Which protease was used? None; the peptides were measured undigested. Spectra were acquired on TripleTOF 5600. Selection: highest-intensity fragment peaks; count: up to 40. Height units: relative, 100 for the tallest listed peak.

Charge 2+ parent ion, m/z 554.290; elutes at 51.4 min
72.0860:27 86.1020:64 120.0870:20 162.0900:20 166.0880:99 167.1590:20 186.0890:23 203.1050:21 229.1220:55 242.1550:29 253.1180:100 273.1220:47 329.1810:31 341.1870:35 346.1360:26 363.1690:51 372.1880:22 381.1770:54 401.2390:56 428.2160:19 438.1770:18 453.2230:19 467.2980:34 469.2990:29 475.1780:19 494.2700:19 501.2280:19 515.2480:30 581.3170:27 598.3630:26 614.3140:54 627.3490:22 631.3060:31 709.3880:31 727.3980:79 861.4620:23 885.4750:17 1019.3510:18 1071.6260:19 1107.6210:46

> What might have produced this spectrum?
VESGQLLQSF (0.99)

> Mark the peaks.
- 166.0880: y1+
- 253.1180: y2+
- 381.1770: y3+
- 494.2700: y4+
- 229.1220: b2+
- 501.2280: b5+
- 614.3140: b6+
- 727.3980: b7+
- 363.1690: y3-H2O+
- 861.4620: y8-H2O+
- 709.3880: b7-H2O+
- 186.0890: internal GQ
- 329.1810: internal LQS

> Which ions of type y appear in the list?
y1, y2, y3 and y4.

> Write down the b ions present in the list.
b2, b5, b6 and b7.